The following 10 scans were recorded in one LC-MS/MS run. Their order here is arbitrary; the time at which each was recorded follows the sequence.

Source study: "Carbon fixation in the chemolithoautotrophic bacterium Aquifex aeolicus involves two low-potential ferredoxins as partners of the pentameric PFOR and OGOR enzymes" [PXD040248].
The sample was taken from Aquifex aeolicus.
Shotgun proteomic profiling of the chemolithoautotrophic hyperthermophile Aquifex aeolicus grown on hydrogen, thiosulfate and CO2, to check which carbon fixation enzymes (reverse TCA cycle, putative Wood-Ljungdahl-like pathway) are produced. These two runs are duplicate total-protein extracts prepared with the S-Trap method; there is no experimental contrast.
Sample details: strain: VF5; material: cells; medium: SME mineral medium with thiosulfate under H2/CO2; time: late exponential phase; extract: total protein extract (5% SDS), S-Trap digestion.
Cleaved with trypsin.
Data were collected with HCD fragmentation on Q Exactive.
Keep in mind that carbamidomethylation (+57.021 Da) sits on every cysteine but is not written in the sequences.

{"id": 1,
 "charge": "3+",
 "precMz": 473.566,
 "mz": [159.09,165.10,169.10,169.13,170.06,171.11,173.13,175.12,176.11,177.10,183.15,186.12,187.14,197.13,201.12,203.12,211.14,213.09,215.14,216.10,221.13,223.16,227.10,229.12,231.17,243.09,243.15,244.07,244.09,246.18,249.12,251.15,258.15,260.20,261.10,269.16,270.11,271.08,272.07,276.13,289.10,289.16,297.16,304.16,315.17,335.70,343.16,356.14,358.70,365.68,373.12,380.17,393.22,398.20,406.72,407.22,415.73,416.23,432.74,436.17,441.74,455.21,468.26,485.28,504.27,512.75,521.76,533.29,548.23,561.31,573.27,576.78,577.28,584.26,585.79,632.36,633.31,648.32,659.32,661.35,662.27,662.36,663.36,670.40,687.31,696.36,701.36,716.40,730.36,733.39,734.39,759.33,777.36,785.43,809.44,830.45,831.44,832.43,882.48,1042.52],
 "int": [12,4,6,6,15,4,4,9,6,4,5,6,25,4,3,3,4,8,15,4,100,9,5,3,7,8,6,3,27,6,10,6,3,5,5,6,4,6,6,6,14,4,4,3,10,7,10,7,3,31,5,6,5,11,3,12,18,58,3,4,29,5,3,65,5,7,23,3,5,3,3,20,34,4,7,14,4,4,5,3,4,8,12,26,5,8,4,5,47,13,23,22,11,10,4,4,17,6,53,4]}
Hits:
- TFQCPDGKPVNR [0.99]
Annotation:
175.12,y1
221.13,a2
243.15,y4(2+)
249.12,b2
270.11,int. PDG
289.16,y2
335.70,y6(2+)
373.12,int. CPD
393.22,y7(2+)
398.20,int. PDGK
432.74,y8-H2O(2+)
436.17,int. FQC
441.74,y8(2+)
468.26,y4-NH3
485.28,y4
512.75,y9-H2O(2+)
521.76,y9(2+)
576.78,y10-H2O(2+)
577.28,y10-NH3(2+)
585.79,y10(2+)
659.32,y11(2+)
670.40,y6
785.43,y7
882.48,y8
1042.52,y9
Retention time: 39.8 min

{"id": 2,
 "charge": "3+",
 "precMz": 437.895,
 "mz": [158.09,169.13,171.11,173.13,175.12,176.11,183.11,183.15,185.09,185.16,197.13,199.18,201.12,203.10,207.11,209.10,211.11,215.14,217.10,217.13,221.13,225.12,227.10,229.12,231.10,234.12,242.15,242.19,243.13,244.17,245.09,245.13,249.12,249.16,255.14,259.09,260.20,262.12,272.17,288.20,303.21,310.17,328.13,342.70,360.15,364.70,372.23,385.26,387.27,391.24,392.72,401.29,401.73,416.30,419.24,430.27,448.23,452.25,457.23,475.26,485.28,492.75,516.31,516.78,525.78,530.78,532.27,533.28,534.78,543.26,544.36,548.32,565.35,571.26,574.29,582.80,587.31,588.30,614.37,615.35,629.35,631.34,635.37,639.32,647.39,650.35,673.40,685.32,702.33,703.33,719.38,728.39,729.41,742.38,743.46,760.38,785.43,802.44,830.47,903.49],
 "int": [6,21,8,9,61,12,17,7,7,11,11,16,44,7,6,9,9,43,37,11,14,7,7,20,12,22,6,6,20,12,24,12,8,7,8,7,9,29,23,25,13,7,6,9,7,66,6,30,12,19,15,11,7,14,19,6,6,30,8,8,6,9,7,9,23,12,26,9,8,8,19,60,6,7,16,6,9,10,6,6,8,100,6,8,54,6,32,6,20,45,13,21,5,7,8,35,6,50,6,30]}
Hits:
- FNFTEEQIKR [0.99]
Annotation:
158.09,y1-NH3
175.12,y1
234.12,a2
245.09,b2-NH3
262.12,b2
303.21,y2
392.72,y6-H2O(2+)
401.73,y6(2+)
416.30,y3
452.25,y7(2+)
516.78,y8-H2O(2+)
525.78,y8(2+)
544.36,y4
574.29,y9-NH3(2+)
582.80,y9(2+)
673.40,y5
802.44,y6
903.49,y7
Retention time: 72.7 min

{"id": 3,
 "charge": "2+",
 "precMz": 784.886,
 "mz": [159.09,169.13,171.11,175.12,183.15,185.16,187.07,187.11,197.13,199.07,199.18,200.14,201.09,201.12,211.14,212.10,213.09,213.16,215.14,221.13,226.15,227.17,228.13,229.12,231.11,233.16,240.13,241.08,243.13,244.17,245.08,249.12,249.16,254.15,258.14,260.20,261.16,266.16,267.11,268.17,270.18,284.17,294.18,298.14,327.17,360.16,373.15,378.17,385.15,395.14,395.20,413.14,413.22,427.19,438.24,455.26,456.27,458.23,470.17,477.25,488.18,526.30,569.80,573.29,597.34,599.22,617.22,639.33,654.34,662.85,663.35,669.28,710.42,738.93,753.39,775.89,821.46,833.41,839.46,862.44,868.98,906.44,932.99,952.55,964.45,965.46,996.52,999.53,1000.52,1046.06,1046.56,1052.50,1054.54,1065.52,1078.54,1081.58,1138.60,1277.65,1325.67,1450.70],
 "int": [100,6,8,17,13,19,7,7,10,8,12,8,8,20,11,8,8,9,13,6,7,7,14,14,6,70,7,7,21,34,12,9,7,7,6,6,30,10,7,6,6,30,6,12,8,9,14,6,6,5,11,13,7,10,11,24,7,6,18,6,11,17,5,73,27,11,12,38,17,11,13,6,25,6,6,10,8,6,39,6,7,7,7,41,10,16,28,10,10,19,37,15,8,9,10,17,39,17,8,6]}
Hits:
- EDWGEIELALEHK [0.99]
Annotation:
159.09,imm(W)
245.08,b2
266.16,y2-H2O
284.17,y2
373.15,int. WGE
395.20,y3-H2O
413.14,b3-H2O
413.22,y3
470.17,b4-H2O
488.18,b4
526.30,y4
569.80,y10(2+)
597.34,y5
599.22,b5-H2O
617.22,b5
654.34,y11-NH3(2+)
662.85,y11(2+)
663.35,y11(2+) iso1
710.42,y6
775.89,precursor-H2O(2+)
821.46,y7-H2O
839.46,y7
952.55,y8
1081.58,y9
1138.60,y10
Retention time: 126.9 min

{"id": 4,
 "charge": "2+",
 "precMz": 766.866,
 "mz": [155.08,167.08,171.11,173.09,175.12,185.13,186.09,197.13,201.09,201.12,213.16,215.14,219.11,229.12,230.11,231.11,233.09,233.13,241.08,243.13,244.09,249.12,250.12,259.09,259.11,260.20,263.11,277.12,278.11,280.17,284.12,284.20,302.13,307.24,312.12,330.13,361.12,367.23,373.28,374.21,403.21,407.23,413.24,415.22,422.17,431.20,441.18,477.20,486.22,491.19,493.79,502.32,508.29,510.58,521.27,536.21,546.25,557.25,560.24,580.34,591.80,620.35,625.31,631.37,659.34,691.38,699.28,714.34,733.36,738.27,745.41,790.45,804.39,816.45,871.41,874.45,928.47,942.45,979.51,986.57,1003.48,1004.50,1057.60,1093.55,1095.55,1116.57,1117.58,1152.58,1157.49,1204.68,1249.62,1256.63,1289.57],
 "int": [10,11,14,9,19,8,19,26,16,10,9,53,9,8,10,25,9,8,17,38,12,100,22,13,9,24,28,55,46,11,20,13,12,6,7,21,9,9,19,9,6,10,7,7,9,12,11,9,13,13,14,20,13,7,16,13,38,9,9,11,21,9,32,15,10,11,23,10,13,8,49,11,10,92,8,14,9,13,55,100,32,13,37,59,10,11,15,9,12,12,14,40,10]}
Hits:
- EFYNYANEELLK [0.99]
Annotation:
249.12,a2
259.11,b2-H2O
260.20,y2
277.12,b2
373.28,y3
422.17,b3-H2O
441.18,int. YNY
502.32,y4
536.21,b4-H2O
631.37,y5
699.28,b5-H2O
745.41,y6
816.45,y7
979.51,y8
1093.55,y9
1256.63,y10
Probable second peptide in the scan: EEAFAPVVAVNPYK (2+, m/z 767.40): b3 330.13, y3 407.23, b4 477.20, y4 521.27, y6 691.38, y7 790.45, y9 986.57, y10 1057.60, y11 1204.68
Retention time: 117.6 min

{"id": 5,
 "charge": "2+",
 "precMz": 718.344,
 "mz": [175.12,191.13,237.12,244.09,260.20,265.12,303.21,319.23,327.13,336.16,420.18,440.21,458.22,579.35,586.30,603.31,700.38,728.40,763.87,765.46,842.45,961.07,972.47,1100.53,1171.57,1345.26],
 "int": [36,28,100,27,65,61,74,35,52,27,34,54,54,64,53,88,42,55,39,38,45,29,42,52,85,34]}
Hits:
- TYAEENPNVDKR [0.99]
Annotation:
175.12,y1
237.12,a2
244.09,int. EN
265.12,b2
303.21,y2
336.16,b3
586.30,y10(2+)
728.40,y6
842.45,y7
1100.53,y9
1171.57,y10
Retention time: 32.6 min

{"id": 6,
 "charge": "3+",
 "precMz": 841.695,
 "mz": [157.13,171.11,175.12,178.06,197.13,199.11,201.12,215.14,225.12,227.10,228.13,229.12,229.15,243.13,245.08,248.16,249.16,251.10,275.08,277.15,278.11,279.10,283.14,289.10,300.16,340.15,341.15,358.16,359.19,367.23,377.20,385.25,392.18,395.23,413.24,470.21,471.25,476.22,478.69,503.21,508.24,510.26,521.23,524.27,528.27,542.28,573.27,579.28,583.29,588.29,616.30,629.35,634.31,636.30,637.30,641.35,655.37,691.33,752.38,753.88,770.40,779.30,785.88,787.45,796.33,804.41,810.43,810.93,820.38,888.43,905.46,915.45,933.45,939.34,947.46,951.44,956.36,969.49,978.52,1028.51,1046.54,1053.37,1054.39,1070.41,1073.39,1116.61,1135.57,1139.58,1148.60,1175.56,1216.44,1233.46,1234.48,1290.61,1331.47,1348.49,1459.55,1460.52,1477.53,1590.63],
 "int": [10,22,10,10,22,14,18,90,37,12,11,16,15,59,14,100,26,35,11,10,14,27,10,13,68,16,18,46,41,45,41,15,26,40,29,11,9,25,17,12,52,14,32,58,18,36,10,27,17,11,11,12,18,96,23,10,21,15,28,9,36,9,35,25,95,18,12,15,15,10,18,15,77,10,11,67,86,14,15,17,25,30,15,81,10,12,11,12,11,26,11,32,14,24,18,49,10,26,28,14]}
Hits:
- ELGLELDYLEDYNCCGAMETK [0.99]
Annotation:
171.11,int. LG
201.12,int. LD-CO
215.14,a2
225.12,b2-H2O
229.12,int. LD
243.13,b2
245.08,int. ED
248.16,y2
249.16,int. YL-CO
251.10,int. DY-CO
275.08,int. NC
277.15,int. YL
278.11,int. YN
279.10,int. DY
289.10,int. CGA
300.16,b3
340.15,int. ELD-H2O
358.16,int. ELD
359.19,y3-H2O
377.20,y3
385.25,a4
392.18,int. LDY
395.23,b4-H2O
413.24,b4
471.25,int. LELD
478.69,y8(2+)
508.24,y4
521.23,int. ELDY
524.27,b5-H2O
542.28,b5
579.28,y5
636.30,y6
655.37,b6
752.38,b7-H2O
770.40,b7
779.30,y7-NH3
796.33,y7
905.46,a8
915.45,b8-H2O
933.45,b8
939.34,y8-NH3
956.36,y8
1028.51,b9-H2O
1046.54,b9
1053.37,y9-NH3
1070.41,y9
1175.56,b10
1216.44,y10-NH3
1233.46,y10
1290.61,b11
1331.47,y11-NH3
1348.49,y11
1459.55,y12-H2O
1460.52,y12-NH3
1477.53,y12
1590.63,y13
Retention time: 137.1 min

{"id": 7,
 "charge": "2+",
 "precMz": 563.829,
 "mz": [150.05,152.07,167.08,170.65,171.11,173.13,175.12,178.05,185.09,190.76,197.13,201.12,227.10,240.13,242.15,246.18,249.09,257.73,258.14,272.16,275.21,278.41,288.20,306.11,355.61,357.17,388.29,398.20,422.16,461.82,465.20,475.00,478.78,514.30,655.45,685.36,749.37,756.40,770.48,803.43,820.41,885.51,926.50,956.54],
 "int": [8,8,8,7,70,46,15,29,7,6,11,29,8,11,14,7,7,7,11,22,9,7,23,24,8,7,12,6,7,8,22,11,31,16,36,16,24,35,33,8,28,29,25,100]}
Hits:
- AVADDGPILKK [0.99]
Annotation:
171.11,b2
242.15,b3
275.21,y2
357.17,b4
388.29,y3
478.78,y9(2+)
655.45,y6
770.48,y7
885.51,y8
956.54,y9
Retention time: 41.8 min

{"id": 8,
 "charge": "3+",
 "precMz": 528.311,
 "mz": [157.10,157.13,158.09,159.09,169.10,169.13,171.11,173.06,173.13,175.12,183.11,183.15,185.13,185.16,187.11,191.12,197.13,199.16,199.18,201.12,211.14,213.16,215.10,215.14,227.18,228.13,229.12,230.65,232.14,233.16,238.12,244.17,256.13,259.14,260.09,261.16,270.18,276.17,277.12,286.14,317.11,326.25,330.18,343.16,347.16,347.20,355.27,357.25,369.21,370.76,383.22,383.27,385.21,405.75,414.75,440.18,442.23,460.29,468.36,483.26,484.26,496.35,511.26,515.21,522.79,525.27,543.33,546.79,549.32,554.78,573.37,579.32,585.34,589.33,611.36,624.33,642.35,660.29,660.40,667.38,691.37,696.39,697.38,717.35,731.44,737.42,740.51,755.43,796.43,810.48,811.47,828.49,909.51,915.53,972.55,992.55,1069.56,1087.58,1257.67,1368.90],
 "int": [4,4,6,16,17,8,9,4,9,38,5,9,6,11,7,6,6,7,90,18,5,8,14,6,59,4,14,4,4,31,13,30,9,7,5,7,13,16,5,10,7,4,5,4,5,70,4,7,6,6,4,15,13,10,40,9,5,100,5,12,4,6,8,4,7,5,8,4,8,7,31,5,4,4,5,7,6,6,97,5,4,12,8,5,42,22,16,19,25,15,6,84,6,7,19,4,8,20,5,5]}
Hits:
- IIVGIDGSPASLIATR [0.99]
Annotation:
157.10,int. VG
157.13,int. IA-CO
158.09,y1-NH3
169.10,int. PA
171.11,int. GI
173.06,int. DG
173.13,int. SL-CO
175.12,y1
183.11,int. SL-H2O
185.13,int. IA
185.16,int. IV-CO
199.18,a2
201.12,int. SL
213.16,int. IV
227.18,b2
229.12,int. ID
230.65,y4(2+)
238.12,int. SPA-H2O
256.13,int. SPA
259.14,y2-NH3
260.09,int. DGS
270.18,int. IVG
276.17,y2
286.14,int. GID
326.25,b3
330.18,y3-NH3
343.16,int. GIDG
347.20,y3
355.27,a4
369.21,int. PASL
383.27,b4
385.21,int. VGID
405.75,y8-H2O(2+)
414.75,y8(2+)
460.29,y4
468.36,a5
496.35,b5
573.37,y5
660.40,y6
731.44,y7
737.42,b8-H2O
755.43,b8
810.48,y8-H2O
811.47,y8-NH3
828.49,y8
915.53,y9
972.55,y10
992.55,b11-H2O
1069.56,y11-H2O
1087.58,y11
1257.67,y13
Retention time: 130.1 min

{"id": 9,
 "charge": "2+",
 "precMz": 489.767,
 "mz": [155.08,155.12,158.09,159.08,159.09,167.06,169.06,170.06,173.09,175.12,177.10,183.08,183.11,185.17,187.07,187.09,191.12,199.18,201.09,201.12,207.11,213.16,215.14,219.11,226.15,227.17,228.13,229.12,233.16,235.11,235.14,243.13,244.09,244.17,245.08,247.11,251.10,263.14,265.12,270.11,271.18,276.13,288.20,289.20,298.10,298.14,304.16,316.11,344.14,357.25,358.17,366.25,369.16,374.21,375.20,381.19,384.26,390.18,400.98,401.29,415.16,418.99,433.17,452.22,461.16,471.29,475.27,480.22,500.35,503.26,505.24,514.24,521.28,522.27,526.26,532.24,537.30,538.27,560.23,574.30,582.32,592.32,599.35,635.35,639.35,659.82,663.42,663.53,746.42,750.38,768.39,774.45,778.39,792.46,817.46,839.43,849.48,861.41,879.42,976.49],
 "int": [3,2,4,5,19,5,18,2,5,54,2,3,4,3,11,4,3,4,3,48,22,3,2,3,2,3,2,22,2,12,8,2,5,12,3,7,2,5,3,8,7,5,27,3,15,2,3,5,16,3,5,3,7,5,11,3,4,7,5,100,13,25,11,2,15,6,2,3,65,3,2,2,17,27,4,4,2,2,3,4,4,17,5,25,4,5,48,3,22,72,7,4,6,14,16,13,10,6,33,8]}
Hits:
- EGEYVLIR [0.99]
Annotation:
158.09,y1-NH3
159.08,a2
169.06,b2-H2O
175.12,y1
187.07,b2
271.18,y2-NH3
288.20,y2
298.10,b3-H2O
316.11,b3
384.26,y3-NH3
401.29,y3
461.16,b4-H2O
500.35,y4
560.23,b5-H2O
663.42,y5
774.45,y6-H2O
792.46,y6
849.48,y7
Retention time: 79.1 min

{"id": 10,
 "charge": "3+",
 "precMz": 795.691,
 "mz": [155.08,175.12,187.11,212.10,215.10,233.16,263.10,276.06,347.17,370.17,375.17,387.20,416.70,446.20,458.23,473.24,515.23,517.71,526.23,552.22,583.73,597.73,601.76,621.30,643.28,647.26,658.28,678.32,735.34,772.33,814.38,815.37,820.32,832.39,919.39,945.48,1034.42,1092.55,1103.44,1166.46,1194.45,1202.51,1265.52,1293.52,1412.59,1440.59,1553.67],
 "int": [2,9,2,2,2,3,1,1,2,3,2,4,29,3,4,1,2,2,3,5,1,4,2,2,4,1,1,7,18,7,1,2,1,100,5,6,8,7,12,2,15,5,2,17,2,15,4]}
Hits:
- DVYHQEFDCVFIPGGYAPDR [0.99]
Annotation:
155.08,int. PG
175.12,y1
187.11,a2
212.10,int. PGG
215.10,b2
263.10,int. FD
276.06,int. DC
370.17,y3-NH3
375.17,int. PGGY
387.20,y3
416.70,y8(2+)
446.20,int. PGGYA
458.23,y4
473.24,y9(2+)
515.23,b4
517.71,b8(2+)
597.73,b9(2+)
621.30,y5
643.28,b5
647.26,b10(2+)
678.32,y6
735.34,y7
772.33,b6
814.38,y8-H2O
815.37,y8-NH3
832.39,y8
919.39,b7
945.48,y9
1034.42,b8
1092.55,y10
1166.46,a9
1194.45,b9
1265.52,a10
1293.52,b10
1412.59,a11
1440.59,b11
1553.67,b12
Retention time: 132.1 min